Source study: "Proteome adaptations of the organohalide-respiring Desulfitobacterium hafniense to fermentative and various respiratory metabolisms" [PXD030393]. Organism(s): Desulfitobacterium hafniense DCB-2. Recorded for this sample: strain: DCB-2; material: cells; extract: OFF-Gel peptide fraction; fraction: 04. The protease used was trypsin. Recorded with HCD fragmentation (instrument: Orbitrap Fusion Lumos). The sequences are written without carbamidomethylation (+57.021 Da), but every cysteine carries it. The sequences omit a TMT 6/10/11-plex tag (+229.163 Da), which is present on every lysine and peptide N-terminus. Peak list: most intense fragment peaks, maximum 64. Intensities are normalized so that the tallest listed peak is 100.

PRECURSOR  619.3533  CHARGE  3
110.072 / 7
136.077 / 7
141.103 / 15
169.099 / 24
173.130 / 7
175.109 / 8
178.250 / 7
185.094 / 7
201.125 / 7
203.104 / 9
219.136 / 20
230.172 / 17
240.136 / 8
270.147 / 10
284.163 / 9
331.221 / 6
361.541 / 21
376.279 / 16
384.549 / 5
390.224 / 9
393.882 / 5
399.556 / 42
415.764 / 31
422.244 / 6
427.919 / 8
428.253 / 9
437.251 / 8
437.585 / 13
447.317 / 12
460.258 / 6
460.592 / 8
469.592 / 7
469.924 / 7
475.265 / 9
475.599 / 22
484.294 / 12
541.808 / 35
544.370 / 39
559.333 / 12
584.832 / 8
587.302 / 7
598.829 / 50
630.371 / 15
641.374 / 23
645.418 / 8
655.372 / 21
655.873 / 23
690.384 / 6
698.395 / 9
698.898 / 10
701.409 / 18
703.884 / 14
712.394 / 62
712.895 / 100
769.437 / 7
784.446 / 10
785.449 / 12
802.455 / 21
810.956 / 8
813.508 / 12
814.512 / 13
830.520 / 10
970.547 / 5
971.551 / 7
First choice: QKDHDNLNITTV (confident)
Modifications: only the fixed ones; Theoretical neutral mass: 1855.0205 Da; Error: +9.4 ppm; Backbone bonds with an ion: 7 of 11; Protein match: Peptidoglycan-binding LysM (Dhaf_2242, B8FSR2); Protein positions: 158-169; Taxon: Desulfitobacterium hafniense; Neutral mass: 1855.038 Da; Termini: one end was not made by the enzyme
Peak identities:
  219.14 y2
  830.52 b3
  415.76 b3^2
  484.29 b4^2
  541.81 b5^2
  598.83 b6^2
  655.37 b7^2
  712.39 b8^2
  201.13 y2-H2O
  703.88 b8-NH3^2
  110.07 imm. H
  230.17 tag ion
  655.87 b7^2 iso1
  712.90 b8^2 iso1